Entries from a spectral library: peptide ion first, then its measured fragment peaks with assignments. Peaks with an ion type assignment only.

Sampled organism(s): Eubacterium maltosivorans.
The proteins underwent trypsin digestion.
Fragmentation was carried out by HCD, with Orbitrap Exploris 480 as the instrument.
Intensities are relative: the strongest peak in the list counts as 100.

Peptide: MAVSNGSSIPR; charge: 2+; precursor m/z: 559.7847
175.090 33 a2
203.085 28 b2
272.174 27 y2
616.338 27 y6
730.376 26 y7
817.412 100 y8
916.482 23 y9
Confidence: 0.99

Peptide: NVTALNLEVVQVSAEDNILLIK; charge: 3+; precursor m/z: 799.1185
101.071 15 Imm-Q
147.113 25 y1
186.123 82 a2
214.118 41 b2
228.134 43 int. LN
260.199 11 y2
297.157 13 b3-H2O
368.192 20 b4-H2O
373.282 24 y3
456.245 18 int. NLEV
486.367 16 y4
499.287 14 b5
709.385 12 b7-NH3
726.408 18 b7
838.440 20 b8-NH3
855.457 23 b8
936.504 13 b9-H2O
937.505 21 b9-NH3
957.563 29 y8
1028.597 26 y9
1115.629 100 y10
1214.691 37 y11
Confidence: 0.99